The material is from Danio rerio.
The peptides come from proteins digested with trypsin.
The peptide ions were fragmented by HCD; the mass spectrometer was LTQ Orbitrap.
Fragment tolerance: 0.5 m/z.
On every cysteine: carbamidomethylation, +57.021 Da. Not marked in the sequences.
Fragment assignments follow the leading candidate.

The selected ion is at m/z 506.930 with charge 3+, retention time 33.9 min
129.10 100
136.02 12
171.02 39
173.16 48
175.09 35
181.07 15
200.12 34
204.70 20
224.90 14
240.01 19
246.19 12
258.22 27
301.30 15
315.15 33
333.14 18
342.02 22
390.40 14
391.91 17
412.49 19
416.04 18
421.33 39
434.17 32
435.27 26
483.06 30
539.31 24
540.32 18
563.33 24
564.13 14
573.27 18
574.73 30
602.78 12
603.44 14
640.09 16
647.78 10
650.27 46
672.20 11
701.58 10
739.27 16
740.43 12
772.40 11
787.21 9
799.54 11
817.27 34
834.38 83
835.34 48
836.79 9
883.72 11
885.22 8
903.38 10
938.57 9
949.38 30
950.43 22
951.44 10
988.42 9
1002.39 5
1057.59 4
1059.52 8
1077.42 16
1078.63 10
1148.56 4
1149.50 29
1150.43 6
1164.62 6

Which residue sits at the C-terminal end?
Arginine, R.

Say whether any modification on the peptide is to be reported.
The answer is no.

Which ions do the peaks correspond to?
175.09 (y1) | 333.14 (y3) | 434.17 (y4) | 563.33 (y5) | 650.27 (y6) | 834.38 (y8) | 949.38 (y9) | 1077.42 (y10) | 539.31 (y10++) | 1148.56 (y11) | 574.73 (y11++) | 421.33 (y12+++) | 171.02 (b2) | 391.91 (b8++) | 315.15 (y3-H2O) | 1059.52 (y10-H2O) | 240.01 (b3-H2O) | 1057.59 (a11) | 258.22 (b3 or y2-H2O) | 835.34 (y8 M+1) | 950.43 (y9 M+1)

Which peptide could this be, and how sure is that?
LGSIAKDPSSETGTR
Confidence: secure

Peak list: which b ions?
b2 and b8.

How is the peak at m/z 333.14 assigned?
Assignment for m/z 333.14: y3, i.e. the last 3 residues (GTR), charge 1+.

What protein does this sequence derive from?
Collagen alpha-2(VI) chain (col6a2, A0A8M9PVL2), residues 714 to 728.

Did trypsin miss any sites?
missed=1; after K6.